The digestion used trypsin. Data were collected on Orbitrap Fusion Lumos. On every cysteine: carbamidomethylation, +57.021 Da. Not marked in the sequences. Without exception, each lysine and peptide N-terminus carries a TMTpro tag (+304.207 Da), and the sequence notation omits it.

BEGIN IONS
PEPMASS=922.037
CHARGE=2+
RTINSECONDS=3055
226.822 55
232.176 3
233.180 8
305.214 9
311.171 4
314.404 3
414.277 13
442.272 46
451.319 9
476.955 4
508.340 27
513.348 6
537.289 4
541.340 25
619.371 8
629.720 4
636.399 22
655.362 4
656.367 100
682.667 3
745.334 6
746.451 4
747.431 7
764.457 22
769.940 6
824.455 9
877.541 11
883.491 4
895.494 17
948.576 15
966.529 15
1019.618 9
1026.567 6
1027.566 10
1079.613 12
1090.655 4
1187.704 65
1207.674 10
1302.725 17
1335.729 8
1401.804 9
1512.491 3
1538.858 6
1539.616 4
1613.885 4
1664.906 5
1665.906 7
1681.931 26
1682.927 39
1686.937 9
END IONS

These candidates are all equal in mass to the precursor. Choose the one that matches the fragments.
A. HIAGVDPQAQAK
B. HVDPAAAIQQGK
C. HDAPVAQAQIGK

Chosen: B (HVDPAAAIQQGK). Match counts for b and y ions: 3 for A, 20 for B and 9 for C.

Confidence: almost certain
What each peak is: y1 = 451.32; y2 = 508.34; y3 = 636.40; y4 = 764.46; y5 = 877.54; y6 = 948.58; y7 = 1019.62; y8 = 1090.66; y9 = 1187.70; y10 = 1302.73; y11 = 1401.80; b1 = 442.27; b2 = 541.34; b3 = 656.37; b5 = 824.46; b6 = 895.49; b7 = 966.53; b8 = 1079.61; b9 = 1207.67; b10 = 1335.73; y3-NH3 = 619.37; y4-H2O = 746.45; y4-NH3 = 747.43; a1 = 414.28; a2 = 513.35; int PAAA = 311.17; cleaved tag = 305.21